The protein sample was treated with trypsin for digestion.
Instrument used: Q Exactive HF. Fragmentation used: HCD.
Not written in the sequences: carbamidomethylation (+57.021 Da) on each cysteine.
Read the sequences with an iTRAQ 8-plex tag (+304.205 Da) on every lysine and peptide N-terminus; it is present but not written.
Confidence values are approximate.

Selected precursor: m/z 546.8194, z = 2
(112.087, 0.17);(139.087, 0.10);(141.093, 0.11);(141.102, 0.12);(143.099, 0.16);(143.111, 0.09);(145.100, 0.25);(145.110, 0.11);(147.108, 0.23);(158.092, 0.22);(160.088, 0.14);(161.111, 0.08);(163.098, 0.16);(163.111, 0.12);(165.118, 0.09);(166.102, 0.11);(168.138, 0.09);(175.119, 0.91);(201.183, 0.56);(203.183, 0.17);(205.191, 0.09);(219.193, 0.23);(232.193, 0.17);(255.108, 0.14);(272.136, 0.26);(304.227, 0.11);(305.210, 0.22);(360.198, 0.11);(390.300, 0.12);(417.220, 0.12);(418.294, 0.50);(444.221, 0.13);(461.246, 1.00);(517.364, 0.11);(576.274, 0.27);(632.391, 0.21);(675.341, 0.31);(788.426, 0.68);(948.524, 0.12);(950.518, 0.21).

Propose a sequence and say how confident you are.
1) IVDTANR (0.98)

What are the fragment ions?
112.087 imm R-17, 158.092 y_1-17, 175.119 y_1, 272.136 y_2-17, 305.210 whole tag, 360.198 y_3, 390.300 a_1, 418.294 b_1, 444.221 y_4-17, 461.246 y_4, 517.364 b_2, 576.274 y_5, 632.391 b_3, 675.341 y_6

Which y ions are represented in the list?
y1, y3, y4, y5 and y6.

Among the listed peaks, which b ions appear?
b1, b2 and b3.